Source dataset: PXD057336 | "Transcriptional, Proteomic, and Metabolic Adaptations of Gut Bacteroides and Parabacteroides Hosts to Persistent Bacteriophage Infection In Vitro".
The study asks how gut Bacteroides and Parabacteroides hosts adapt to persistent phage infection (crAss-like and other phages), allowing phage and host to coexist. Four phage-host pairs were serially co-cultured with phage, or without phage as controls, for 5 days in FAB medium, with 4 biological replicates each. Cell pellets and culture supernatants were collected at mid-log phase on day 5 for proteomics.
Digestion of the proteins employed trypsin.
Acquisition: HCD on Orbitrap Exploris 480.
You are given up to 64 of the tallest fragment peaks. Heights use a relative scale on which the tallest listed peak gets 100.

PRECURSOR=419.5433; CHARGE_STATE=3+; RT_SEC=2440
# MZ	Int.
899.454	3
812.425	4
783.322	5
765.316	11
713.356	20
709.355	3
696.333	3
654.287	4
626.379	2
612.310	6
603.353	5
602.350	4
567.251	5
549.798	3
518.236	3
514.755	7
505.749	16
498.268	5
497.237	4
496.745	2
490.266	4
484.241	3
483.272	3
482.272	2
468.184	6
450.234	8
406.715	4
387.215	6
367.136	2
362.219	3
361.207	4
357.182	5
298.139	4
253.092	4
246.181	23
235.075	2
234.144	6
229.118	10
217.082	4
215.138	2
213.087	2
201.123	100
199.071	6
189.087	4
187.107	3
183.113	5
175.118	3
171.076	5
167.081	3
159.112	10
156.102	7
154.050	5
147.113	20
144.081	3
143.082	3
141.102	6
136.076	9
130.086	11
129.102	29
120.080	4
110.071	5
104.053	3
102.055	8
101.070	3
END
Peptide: DIESVTNHDVK [0.99]
Mods: none
Elemental formula: C52H85N15O21
Precursor mass error: +2.9 ppm
Bonds covered: 9 of 10
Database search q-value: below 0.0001
Observed mass: 1255.608 Da
Stretches of unproven order: D1-I2
Interpreted peaks: {"201.123": "a2", "129.102": "y1-H2O", "246.181": "y2", "713.356": "y6", "147.113": "y1", "505.749": "y9-H2O++", "130.086": "y1-NH3", "229.118": "b2", "159.112": "int SV-CO", "450.234": "y8++", "102.055": "immonium E", "514.755": "y9++", "612.310": "y5", "468.184": "int TNHD", "199.071": "int ES-H2O", "357.182": "y6++", "110.071": "immonium H", "498.268": "y4", "217.082": "int ES", "812.425": "y7", "361.207": "y3", "189.087": "int ES-CO", "253.092": "int HD", "406.715": "y7++", "696.333": "y6-NH3", "899.454": "y8", "187.107": "int SV", "367.136": "int NHD"}